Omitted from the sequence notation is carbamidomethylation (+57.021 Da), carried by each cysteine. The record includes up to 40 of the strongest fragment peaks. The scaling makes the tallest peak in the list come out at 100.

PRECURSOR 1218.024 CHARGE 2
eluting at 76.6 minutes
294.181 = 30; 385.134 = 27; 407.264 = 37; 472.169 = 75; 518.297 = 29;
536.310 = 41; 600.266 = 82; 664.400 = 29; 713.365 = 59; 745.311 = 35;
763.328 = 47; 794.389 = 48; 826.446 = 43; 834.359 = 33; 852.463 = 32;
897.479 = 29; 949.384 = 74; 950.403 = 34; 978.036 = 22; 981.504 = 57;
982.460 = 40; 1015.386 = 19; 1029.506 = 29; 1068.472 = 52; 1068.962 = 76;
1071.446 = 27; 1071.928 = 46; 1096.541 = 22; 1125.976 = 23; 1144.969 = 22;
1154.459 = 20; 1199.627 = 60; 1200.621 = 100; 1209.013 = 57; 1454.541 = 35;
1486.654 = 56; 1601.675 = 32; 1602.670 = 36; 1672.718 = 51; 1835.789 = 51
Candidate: SPDGDKYADCTEDEGMKELFK, probability 0.99
Formula: C102H155N25O40S2
Bonds covered: 15 of 20
Protein match: Myotrophin (NEMVEDRAFT_v1g242297, A7S233)
Position in protein: 97-117
Taxon: Nematostella vectensis
Precursor neutral mass: 2434.033 Da
Order not fixed by the main ion series: S1-P2, G4-D5, C10-E12, G15-M16
Peak assignments: y2+ at 294.181, y3+ at 407.264, y4+ at 536.310, y5+ at 664.400, y7+ at 852.463, y8+ at 981.504, y9+ at 1096.541, y12+ at 1486.654, y13+ at 1601.675, y14+ at 1672.718, y15+ at 1835.789, y16++ at 982.460, y18++ at 1068.472, y19++ at 1125.976, b5+ at 472.169, b6+ at 600.266, b7+ at 763.328, b8+ at 834.359, b9+ at 949.384, b13+ at 1454.541, b19++ at 1071.446, b20++ at 1144.969, y4-H2O+ at 518.297, b7-H2O+ at 745.311, parent-H2O++ at 1209.013, internal PDGD at 385.134, y13+ iso1 at 1602.670

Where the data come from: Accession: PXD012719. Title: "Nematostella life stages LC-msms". The material is from Nematostella vectensis. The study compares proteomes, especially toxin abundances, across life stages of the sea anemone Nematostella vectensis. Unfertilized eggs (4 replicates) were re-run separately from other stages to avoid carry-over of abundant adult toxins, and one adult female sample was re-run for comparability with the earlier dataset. Protease used: trypsin. The instrument in this experiment was Q Exactive; ions were fragmented by HCD.